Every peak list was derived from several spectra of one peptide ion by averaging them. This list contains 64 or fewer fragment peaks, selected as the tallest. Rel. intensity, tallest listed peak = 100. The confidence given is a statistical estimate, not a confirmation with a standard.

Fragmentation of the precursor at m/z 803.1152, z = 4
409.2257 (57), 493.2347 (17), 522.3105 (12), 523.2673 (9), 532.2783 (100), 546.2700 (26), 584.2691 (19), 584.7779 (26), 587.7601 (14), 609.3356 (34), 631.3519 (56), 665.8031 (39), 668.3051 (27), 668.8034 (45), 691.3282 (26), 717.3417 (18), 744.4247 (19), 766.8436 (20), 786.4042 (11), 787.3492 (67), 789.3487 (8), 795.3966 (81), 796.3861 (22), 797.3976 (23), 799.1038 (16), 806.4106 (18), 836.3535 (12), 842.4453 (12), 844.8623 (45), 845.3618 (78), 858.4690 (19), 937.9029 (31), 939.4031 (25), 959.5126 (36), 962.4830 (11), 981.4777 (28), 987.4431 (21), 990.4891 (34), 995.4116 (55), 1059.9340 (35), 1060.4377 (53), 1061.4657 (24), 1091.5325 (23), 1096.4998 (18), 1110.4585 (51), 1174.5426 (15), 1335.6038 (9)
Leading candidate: SYNKPTIWTEDWDGWYADWGESLPHR, probability 0.99
Elemental formula: C149H197N37O44
Order taken from the database: S1-K4, P5-T6, I7-W8, G14-W15, G20-E21, P24-R26
Peak assignments:
409.2257 → y3 +PHR
522.3105 → y4 +L
609.3356 → y5 +S
795.3966 → y7 +GE
981.4777 → y8 +W
1096.4998 → y9 +D
584.2691 → y10++ +A
665.8031 → y11++ +Y
787.3492 → y13++ +GW
844.8623 → y14++ +D
937.9029 → y15++ +W
995.4116 → y16++ +D
1059.9340 → y17++ +E
1110.4585 → y18++ +T
493.2347 → b4
691.3282 → b6 +PT
990.4891 → b8 +IW
1091.5325 → b9 +T
546.2700 → b9++
1335.6038 → b11 +ED
668.3051 → b11++
836.3535 → y14-NH3++
786.4042 → b7-H2O
962.4830 → a8
584.7779 → y10++ isotope
845.3618 → y14++ isotope
1060.4377 → y17++ isotope

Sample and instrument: The sample was prepared from Zea mays. Fragmentation type: CID.